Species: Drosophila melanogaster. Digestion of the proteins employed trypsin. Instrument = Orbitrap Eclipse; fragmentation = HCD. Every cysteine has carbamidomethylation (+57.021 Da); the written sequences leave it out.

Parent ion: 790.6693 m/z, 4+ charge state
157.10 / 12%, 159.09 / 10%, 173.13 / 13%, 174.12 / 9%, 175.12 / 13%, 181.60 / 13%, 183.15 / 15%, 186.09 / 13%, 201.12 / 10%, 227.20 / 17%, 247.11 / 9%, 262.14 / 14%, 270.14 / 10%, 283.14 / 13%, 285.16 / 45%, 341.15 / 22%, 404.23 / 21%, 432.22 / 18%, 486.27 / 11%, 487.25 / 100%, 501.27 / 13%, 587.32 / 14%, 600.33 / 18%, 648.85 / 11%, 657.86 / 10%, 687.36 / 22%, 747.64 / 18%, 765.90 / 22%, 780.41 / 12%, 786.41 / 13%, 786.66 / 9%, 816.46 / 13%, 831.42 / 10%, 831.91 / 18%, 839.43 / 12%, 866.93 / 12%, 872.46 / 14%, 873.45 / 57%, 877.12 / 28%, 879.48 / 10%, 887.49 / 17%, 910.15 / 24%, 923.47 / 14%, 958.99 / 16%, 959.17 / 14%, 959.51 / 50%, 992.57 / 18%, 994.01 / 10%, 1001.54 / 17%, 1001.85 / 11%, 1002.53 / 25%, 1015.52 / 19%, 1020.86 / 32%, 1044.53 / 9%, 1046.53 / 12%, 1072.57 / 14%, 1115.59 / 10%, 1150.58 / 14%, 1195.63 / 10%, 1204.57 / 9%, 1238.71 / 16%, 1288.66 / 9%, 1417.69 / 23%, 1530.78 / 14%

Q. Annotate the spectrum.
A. y_2 +DK 262.14; y_4 +PQ 487.25; y_5 +L 600.33; y_6 +S 687.36; y_7 +W 873.45; y_8 +K 1001.54; y_8 2+ 501.27; y_9 +A 1072.57; y_10 2+ +T 587.32; y_11 +D 1288.66; y_12 +E 1417.69; y_13 +I 1530.78; y_13 2+ 765.90; y_14 2+ +M 831.42; y_15 2+ +A 866.93; y_16 2+ +L 923.47; y_17 2+ +A 958.99; y_22 3+ 839.43; y_23 3+ +I 877.12; y_24 3+ +V 910.15; y_25 3+ +F 959.17; y_26 3+ +Q 1001.85; y_27 3+ +G 1020.86; b_2 +VG 157.10; b_3 +Q 285.16; b_4 +F 432.22; b_10 1115.59; b_12 2+ +KA 657.86; b_18 2+ 994.01; b_19 2+ +T 1044.53; b_12-H2O 2+ 648.85; a_4 404.23; precursor-NH3 4+ 786.41; internal-SL-CO 173.13; internal-GQ 186.09; internal-SL 201.12; internal-PQD 341.15; imm. W 159.09; precursor-NH3 4+ isotope 786.66

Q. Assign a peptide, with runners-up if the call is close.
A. VGQFVIERADKALAMIEDTAKWSLPQDK - very strong

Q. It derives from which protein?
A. Jabba, isoform C (Jabba, B7YZK5), residues 50 to 77; number of other genes with the same peptide: 1.

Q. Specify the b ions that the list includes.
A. b2, b3, b4, b10, b12, b18 and b19.

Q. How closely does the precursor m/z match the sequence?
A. A theoretical m/z of 790.6681 puts the error at +1.5 ppm.